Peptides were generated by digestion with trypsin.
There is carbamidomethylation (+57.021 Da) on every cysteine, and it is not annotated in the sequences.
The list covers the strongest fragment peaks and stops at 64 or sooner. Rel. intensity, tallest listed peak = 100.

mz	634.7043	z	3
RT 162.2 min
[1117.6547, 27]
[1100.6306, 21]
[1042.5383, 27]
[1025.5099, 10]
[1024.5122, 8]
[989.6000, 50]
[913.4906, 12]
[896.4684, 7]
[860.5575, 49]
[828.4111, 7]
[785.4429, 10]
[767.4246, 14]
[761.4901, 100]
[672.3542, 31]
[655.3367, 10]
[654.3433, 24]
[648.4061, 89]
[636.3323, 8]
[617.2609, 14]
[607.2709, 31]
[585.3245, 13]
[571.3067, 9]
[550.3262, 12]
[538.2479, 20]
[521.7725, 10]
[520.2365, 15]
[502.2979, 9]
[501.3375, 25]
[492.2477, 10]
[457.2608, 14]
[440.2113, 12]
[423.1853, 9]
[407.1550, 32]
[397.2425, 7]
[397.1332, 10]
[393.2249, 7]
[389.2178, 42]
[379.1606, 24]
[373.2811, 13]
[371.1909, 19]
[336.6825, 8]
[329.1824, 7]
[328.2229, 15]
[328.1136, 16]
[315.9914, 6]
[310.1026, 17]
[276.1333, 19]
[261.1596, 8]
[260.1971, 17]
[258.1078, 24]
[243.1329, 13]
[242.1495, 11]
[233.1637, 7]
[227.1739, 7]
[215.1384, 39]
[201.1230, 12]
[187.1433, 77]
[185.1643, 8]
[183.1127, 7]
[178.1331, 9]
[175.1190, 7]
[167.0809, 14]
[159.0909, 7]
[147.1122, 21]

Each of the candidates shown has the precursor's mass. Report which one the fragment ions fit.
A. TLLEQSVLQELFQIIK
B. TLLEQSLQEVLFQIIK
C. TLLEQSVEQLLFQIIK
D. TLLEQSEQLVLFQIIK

Answer: B
b and y ions that find a matching peak: 12 for A, 18 for B, 12 for C and 14 for D.

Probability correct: 99%
Marked peaks: [(147.1122, "y1"), (260.1971, "y2"), (373.2811, "y3"), (187.1433, "y3++"), (501.3375, "y4"), (648.4061, "y5"), (761.4901, "y6"), (860.5575, "y7"), (989.6000, "y8"), (1117.6547, "y9"), (215.1384, "b2"), (328.2229, "b3"), (457.2608, "b4"), (585.3245, "b5"), (672.3542, "b6"), (785.4429, "b7"), (913.4906, "b8"), (1042.5383, "b9"), (1100.6306, "y9-NH3"), (550.3262, "y9-H2O++"), (654.3433, "b6-H2O"), (767.4246, "b7-H2O"), (896.4684, "b8-NH3"), (1025.5099, "b9-NH3"), (183.1127, "internal SL-H2O"), (201.1230, "internal SL"), (227.1739, "internal LL"), (233.1637, "internal LF-CO"), (242.1495, "internal LQ"), (243.1329, "internal LE"), (258.1078, "internal EQ"), (261.1596, "internal LF"), (276.1333, "internal FQ"), (329.1824, "internal QSL"), (371.1909, "internal LEQ"), (389.2178, "internal LFQ"), (502.2979, "internal LFQI")]